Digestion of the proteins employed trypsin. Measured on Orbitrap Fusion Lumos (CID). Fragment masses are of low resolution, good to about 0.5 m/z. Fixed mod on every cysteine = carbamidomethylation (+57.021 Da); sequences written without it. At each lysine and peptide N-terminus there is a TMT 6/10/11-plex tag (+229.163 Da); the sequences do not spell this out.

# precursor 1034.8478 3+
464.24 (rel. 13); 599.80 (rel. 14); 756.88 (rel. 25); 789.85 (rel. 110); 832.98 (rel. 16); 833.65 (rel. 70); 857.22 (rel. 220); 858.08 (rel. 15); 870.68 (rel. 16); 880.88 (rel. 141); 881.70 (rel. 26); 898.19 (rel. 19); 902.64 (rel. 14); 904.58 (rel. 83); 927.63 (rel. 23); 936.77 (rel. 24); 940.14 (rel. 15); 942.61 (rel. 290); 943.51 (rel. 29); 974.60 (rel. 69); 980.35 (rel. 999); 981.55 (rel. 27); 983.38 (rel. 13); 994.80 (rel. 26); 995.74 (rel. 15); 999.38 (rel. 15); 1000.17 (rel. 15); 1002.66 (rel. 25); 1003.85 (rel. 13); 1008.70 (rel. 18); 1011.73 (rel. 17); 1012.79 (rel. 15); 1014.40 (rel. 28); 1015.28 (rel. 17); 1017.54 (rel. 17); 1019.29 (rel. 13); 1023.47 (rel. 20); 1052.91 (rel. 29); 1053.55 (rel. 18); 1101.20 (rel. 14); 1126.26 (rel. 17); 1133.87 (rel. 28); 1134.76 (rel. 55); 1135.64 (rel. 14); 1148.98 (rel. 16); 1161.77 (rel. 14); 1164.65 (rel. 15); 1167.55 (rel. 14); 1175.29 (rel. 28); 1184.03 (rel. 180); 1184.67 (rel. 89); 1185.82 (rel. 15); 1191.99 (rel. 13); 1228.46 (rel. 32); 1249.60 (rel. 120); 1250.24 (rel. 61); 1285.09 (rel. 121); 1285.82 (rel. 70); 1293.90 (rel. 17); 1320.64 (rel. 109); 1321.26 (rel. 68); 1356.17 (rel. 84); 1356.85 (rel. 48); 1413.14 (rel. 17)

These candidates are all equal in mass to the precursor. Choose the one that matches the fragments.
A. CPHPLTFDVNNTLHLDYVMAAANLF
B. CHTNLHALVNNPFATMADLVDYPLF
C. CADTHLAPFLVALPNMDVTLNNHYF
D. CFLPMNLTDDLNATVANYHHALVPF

Final answer: A, CPHPLTFDVNNTLHLDYVMAAANLF. b and y ions matched: 14 for A, 7 for B, 8 for C and 5 for D.

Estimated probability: 0.99
Ions assigned: b16^2 = 1052.91 | b18^2 = 1184.03 | b19^2 = 1249.60 | b20^2 = 1285.09 | b20^3 = 857.22 | b21^2 = 1320.64 | b21^3 = 880.88 | b23^3 = 942.61 | y14^2 or b18^3 = 789.85